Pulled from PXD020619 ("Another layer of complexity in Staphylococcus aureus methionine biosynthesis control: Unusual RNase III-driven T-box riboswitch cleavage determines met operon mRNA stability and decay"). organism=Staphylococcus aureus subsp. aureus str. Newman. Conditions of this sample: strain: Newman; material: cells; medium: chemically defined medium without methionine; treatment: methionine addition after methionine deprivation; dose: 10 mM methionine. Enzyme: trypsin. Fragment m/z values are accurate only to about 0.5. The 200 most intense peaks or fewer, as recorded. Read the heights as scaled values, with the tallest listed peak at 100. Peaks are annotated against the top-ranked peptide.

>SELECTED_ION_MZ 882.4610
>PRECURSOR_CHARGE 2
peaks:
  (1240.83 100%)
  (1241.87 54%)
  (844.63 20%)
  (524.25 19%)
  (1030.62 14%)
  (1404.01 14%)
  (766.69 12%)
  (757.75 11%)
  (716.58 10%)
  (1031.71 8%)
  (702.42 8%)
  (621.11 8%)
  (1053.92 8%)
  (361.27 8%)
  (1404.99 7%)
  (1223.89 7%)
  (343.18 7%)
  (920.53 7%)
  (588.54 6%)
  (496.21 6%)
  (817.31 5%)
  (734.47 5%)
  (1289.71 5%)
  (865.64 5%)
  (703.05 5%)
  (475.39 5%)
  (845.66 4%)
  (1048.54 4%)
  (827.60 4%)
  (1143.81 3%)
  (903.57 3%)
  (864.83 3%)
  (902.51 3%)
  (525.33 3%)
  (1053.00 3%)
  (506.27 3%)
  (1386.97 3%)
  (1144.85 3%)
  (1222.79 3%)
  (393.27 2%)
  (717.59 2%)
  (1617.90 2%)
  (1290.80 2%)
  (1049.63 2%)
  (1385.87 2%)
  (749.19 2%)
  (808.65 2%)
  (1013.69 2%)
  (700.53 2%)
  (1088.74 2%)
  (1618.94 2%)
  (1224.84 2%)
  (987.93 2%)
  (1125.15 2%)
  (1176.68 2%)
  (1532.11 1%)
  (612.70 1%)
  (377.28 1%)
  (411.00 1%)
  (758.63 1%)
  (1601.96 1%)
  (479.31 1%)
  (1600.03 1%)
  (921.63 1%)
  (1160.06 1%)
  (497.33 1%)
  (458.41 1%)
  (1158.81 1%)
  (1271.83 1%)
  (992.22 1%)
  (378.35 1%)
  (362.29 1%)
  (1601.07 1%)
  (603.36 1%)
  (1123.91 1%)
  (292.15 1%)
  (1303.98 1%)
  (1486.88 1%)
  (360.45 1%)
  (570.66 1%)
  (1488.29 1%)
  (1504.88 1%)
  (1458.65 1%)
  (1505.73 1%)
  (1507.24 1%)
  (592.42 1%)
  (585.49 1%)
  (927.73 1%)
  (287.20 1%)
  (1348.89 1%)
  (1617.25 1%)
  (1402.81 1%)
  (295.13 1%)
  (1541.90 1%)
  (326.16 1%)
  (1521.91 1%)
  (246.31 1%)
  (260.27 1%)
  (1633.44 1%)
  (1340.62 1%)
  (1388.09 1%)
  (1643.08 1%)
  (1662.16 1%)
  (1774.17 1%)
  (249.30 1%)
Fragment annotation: b3-H2O 343.18, y4 475.39, a4 496.21, b4-H2O 506.27, b4 524.25, b4 isotope 525.33, y5 588.54, y10^2+ 621.11, y11^2+ 702.42, y6 716.58, y6 isotope 717.59, b6 734.47, y12-H2O^2+ 757.75, y12^2+ 766.69, y13^2+ 817.31, y7-NH3 827.60, y7 844.63, y7 isotope 845.66, b7-H2O 902.51, b7-NH3 903.57, b7 920.53, b7 isotope 921.63, y8 or b8-H2O 1030.62, b8 1048.54, b8 isotope 1049.63, y9 1143.81, y9 isotope 1144.85, y10-H2O 1222.79, y10-NH3 1223.89, y10-NH3 isotope 1224.84, y10 1240.83, y10 isotope 1241.87, b10 1289.71, b10 isotope 1290.80, y11 1404.01, y11 isotope 1404.99, b13 1617.90, b13 isotope 1618.94
First choice: MTQYPLWQQLNTLK
Est. probability: 0.99
Precursor error: -0.1 ppm
Intensity explained: 79%
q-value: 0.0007
Source protein: Uncharacterized protein (NWMN_0347, A0A0H3K6W6)
Organism: Staphylococcus aureus
Observed mass: 1762.907 Da
Order not fixed by the main ion series: N11-L13